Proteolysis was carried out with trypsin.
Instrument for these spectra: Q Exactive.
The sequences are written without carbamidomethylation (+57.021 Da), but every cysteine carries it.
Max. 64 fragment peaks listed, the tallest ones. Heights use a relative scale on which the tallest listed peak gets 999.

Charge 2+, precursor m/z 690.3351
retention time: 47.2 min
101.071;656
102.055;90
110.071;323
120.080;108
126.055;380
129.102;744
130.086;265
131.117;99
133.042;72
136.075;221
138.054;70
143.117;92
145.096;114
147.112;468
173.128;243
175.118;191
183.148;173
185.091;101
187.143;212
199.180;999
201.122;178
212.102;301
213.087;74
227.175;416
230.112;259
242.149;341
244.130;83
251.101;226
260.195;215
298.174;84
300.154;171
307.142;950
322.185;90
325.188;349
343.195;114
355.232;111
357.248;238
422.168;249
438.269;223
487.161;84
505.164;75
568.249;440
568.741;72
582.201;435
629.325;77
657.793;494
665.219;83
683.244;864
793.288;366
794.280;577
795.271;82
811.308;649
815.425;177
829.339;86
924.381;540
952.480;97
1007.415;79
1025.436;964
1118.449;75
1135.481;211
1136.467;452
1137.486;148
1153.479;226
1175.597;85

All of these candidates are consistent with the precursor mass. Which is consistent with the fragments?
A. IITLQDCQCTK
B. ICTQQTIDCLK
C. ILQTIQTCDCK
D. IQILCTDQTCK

Choose C, ILQTIQTCDCK. Counting the matched b and y ions gives 4 for A, 2 for B, 11 for C and 5 for D.

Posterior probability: 99%
What each peak is: 199.180 = a2, 1025.436 = y8, 307.142 = y2, 683.244 = y5, 129.102 = y1-18, 101.071 = imm(Q), 811.308 = y6, 794.280 = y6-17, 924.381 = y7, 147.112 = y1, 1136.467 = y9-17, 568.249 = y9-18^2+, 582.201 = y4, 227.175 = b2, 793.288 = y6-18, 325.188 = internal LQT-18, 242.149 = internal LQ, 212.102 = internal QT-18, 130.086 = y1-17, 230.112 = internal QT, 422.168 = y3, 1153.479 = y9, 438.269 = b4-18, 1135.481 = y9-18, 343.195 = internal LQT, 355.232 = b3, 1007.415 = y8-18, 133.042 = imm(C(cam)), 568.741 = y9-17^2+